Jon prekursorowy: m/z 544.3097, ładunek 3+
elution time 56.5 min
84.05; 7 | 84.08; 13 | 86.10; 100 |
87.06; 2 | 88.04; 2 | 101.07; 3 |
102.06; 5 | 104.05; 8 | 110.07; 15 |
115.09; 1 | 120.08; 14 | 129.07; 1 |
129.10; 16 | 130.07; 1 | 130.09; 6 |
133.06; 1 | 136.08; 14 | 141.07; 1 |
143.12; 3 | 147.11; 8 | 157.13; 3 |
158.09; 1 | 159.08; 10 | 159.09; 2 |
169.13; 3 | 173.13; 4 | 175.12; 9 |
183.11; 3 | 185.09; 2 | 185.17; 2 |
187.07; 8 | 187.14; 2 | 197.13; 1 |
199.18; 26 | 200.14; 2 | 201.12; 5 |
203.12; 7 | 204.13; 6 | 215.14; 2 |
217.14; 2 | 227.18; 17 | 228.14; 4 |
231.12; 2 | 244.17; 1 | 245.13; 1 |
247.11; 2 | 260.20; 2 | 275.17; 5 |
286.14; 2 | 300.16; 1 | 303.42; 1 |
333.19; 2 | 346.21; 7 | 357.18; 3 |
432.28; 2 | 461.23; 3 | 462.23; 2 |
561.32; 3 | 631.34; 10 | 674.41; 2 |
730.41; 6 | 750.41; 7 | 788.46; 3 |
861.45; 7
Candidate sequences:
1. KQMRILMVGLDAAGK	0.99
Modified residues: none
Elemental formula: C70H127N21O19S2
Mass error: +0.9 ppm
Cleavages seen: 8 of 14
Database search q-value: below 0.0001
Protein's organism: Felis catus
Observed mass: 1629.907 Da
Identified fragments: immonium Q-NH3 at 84.05, immonium K-NH3 at 84.08, immonium L/I at 86.10, immonium D at 88.04, immonium Q at 101.07, immonium M at 104.05, b2-H2O++ at 120.08, internal AG at 129.07, y1-H2O at 129.10, y1-NH3 at 130.09, y1 at 147.11, internal DA-CO at 159.08, internal DA at 187.07, internal IL-CO at 199.18, y2 at 204.13, internal LM-CO at 217.14, internal IL at 227.18, y5++ at 231.12, internal LM at 245.13, y3 at 275.17, internal GLD at 286.14, internal LDA at 300.16, y4 at 346.21, internal GLDA at 357.18, y5 at 461.23, y7 at 631.34, y8 at 730.41, y9 at 861.45

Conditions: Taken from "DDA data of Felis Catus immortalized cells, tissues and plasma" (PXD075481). The analysed material came from Felis catus. Sample details: material: brain tissue; health: healthy. Peptides were produced with trypsin as the protease. Acquisition details: instrument Q Exactive HF, fragmentation HCD.